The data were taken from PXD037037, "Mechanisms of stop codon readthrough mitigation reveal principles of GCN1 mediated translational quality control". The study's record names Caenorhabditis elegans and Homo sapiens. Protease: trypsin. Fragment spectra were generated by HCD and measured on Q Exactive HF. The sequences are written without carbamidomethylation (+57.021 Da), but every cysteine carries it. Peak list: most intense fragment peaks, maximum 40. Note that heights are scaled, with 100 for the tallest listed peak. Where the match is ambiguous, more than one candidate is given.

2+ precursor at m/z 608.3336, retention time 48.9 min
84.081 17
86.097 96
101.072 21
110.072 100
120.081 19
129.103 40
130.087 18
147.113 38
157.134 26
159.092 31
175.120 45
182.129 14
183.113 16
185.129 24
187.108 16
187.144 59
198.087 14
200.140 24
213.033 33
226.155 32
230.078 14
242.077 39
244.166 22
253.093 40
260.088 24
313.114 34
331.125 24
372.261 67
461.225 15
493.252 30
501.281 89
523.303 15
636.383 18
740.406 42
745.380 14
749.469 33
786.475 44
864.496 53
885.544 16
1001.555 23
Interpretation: DGSAVSVIDPKK
Est. probability: 0.90
Modified residues: none | Calculated mass: 1214.6507 Da | Backbone bonds with an ion: 5 of 11 | From protein: Probable citrate synthase, mitochondrial (cts-1, P34575) | Protein's organism: Caenorhabditis elegans | Observed mass: 1214.653 Da
Peak assignments: [(84.081, "immonium K-NH3"), (86.097, "immonium L/I"), (129.103, "y1-H2O"), (130.087, "y1-NH3"), (147.113, "y1"), (242.077, "b3-H2O"), (260.088, "b3"), (313.114, "b4-H2O"), (331.125, "b4"), (372.261, "y3"), (786.475, "y7"), (885.544, "y8")]